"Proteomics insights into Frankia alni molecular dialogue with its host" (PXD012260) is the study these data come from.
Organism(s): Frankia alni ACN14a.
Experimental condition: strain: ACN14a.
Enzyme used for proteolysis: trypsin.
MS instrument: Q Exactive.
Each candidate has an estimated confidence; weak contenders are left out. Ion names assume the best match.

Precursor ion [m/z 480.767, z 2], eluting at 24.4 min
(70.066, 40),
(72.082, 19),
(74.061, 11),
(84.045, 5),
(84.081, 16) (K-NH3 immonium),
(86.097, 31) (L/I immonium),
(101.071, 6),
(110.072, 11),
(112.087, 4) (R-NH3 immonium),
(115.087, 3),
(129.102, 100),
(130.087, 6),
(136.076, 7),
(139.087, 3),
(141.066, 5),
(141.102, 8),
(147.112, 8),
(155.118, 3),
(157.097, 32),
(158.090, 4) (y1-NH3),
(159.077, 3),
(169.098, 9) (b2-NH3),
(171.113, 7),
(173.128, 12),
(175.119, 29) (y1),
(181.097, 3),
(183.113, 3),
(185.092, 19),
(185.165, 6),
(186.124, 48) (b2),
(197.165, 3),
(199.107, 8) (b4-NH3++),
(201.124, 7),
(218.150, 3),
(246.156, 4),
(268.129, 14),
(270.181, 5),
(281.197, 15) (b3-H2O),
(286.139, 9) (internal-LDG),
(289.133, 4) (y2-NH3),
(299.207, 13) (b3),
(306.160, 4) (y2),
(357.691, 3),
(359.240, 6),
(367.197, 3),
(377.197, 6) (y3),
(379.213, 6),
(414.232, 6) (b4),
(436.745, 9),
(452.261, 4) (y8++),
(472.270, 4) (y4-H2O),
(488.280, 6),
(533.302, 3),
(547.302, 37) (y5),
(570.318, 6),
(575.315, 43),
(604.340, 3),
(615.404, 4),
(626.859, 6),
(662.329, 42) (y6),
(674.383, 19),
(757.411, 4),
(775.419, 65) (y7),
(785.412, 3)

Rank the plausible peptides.
GKLDGIAMR
Posterior probability: 99%